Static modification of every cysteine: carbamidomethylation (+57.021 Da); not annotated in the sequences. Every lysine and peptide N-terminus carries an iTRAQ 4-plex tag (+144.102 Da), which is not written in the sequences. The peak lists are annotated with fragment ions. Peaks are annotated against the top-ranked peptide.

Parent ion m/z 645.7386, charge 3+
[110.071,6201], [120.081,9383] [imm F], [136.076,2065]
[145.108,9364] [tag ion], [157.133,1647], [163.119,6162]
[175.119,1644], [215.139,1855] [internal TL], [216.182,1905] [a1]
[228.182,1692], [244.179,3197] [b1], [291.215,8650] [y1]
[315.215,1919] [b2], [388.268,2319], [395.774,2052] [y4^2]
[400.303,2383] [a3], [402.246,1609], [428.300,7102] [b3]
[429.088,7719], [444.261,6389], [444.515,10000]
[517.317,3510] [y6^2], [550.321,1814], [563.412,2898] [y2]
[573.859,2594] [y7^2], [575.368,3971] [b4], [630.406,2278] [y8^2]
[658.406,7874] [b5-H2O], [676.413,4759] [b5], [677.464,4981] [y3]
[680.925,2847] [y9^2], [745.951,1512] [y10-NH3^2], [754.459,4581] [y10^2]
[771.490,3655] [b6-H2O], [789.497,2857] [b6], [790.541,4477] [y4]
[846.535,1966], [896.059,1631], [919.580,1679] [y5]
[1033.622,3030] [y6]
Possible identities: {"VAIFTLINEINKK": 0.99}
Modifications: only the fixed ones
Formula: C82[13C]9H155N20[15N]3O22
Precursor error: +0.5 ppm
Explained intensity: 67%
Bond coverage: 12 of 12
Source protein: E3 ubiquitin-protein ligase TRIM33 (TRIM33, Q9UPN9)

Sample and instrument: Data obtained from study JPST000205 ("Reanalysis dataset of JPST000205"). Organism(s): Homo sapiens. Recorded for this sample: strain: HCT116; material: cells; health: colorectal cancer; itraq mix: metastatic clone (116, 117) vs non-metastatic parent clone (114, 115). Digestion: trypsin. The spectra were recorded on LTQ Orbitrap Velos.